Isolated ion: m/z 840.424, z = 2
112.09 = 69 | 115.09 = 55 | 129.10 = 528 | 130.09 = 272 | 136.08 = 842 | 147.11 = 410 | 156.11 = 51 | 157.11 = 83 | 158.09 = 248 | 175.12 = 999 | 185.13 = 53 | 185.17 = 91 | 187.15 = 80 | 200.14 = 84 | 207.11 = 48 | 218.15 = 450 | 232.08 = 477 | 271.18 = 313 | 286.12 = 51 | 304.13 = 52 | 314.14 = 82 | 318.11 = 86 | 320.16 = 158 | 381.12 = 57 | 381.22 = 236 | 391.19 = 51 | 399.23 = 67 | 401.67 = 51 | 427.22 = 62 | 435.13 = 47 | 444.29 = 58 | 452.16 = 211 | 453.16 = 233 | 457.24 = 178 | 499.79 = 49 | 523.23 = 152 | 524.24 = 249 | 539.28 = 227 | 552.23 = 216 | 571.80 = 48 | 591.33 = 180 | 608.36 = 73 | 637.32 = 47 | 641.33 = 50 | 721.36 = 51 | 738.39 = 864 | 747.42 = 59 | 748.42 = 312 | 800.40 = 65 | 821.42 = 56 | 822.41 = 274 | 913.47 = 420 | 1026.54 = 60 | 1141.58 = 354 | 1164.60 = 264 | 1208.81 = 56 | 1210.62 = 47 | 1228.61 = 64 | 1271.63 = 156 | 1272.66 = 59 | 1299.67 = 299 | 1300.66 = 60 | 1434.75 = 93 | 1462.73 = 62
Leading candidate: LVRQETDAIDSAYAK
Probability correct: 90%
Mods: none
Elemental formula: C72H118N20O26
Explained intensity: 41%
Cleavages seen: 7 of 14
Source protein: V-type proton ATPase subunit E (vma-4, Q01278)
Position in protein: 49-63
Taxon: Neurospora crassa
Observed mass: 1678.833 Da
Explained peaks: immonium R-17 = 112.09, y1-18 = 129.10, y1-17 = 130.09, immonium Y = 136.08, y1 = 147.11, a2 = 185.17, y2-18 = 200.14, y2 = 218.15, y3 = 381.22, b8(2+) = 457.24, y5 = 539.28, b5-18 = 608.36, b12-18(2+) = 641.33, b8 = 913.47, b9 = 1026.54, b10 = 1141.58, b11-18 = 1210.62, b11 = 1228.61, b12 = 1299.67, b13 = 1462.73

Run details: The biological material was derived from Neurospora crassa. Conditions of this sample: strain: FGSC 2489; genotype: wild type; medium: Vogel's salts, pre-grown on 2% sucrose; treatment: D-galacturonic acid + L-rhamnose; dose: 1 mM each; time: 2 minute. Cleaved with trypsin. Measurements were performed with Q Exactive as the instrument.